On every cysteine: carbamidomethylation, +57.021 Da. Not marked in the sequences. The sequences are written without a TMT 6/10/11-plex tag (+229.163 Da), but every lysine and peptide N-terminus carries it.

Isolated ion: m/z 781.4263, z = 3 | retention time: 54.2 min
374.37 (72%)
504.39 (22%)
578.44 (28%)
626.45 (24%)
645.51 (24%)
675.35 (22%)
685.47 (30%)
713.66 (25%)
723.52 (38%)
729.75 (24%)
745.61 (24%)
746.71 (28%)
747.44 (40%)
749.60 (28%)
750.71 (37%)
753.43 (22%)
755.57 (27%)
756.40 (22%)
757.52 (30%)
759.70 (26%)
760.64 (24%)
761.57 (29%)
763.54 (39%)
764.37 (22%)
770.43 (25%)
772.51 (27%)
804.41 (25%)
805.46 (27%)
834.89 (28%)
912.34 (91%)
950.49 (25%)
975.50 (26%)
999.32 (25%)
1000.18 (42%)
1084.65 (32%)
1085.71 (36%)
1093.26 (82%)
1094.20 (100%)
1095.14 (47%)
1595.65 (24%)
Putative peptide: DVACGANHTLVLDSQKR
Estimated probability: 99%
Mass error: -0.3 ppm
Intensity explained: 32%
Bond coverage: 9 of 16
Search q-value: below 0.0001
Neutral mass: 2341.257 Da
Interpreted peaks: y4^2+ 374.37; b9^2+ 578.44; b4 675.35; y10^2+ 713.66; b16^3+ 723.52; y4 747.44; y11-H2O^2+ 761.57; y11^2+ 770.43; y13^2+ 834.89; y15^2+ 950.49; y6 975.50; y16^2+ 999.32; b16^2+ 1084.65; b13 1595.65

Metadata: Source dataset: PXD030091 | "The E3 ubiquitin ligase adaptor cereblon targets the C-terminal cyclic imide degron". The study covers Homo sapiens and Bos taurus. Sample details: strain: HEK293T; material: cells. Digestion was done with trypsin. Note that the data were acquired on Orbitrap Fusion Lumos with CID fragmentation. Fragment m/z values are accurate only to about 0.5.